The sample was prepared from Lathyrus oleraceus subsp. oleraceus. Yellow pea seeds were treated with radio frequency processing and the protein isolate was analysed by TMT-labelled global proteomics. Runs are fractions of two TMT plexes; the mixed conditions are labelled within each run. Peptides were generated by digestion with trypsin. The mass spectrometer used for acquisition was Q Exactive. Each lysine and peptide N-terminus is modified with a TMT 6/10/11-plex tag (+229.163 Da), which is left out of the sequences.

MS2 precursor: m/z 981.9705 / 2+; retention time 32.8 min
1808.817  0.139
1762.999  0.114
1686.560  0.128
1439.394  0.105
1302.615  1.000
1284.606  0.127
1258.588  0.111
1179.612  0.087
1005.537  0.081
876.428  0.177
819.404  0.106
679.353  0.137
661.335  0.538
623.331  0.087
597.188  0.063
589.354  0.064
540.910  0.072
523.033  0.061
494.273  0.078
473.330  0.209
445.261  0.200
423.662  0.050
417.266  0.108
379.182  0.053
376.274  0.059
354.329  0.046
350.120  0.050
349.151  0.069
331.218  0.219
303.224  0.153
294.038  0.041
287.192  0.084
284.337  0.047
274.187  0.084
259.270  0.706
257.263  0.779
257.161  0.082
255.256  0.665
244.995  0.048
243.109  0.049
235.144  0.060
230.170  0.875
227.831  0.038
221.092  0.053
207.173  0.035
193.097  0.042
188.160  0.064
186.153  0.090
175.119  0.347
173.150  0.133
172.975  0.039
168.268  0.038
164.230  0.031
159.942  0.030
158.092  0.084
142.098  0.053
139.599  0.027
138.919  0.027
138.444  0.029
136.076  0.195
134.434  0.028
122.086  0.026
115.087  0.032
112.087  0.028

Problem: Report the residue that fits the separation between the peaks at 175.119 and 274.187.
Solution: The observed gap, 99.068, agrees with the residue mass of valine (V), 99.068.

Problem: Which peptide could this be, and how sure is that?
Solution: TNTDGTGYGSTGQGYVR (secure, 99%)

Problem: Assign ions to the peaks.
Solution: 112.09 (imm(R-NH3)), 136.08 (imm(Y)), 158.09 (y1-NH3), 175.12 (y1), 230.17 (tag ion), 243.11 (internal GQG), 257.16 (y2-NH3), 274.19 (y2), 303.22 (a1), 331.22 (b1), 349.15 (internal QGY), 417.27 (a2), 445.26 (b2), 494.27 (y4), 661.34 (b4), 679.35 (y6), 819.40 (b6), 876.43 (b7), 1302.62 (y13)

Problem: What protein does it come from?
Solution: Dehydrin DHN3 (DHN3, P28641, Pisum sativum), residues 164 to 180.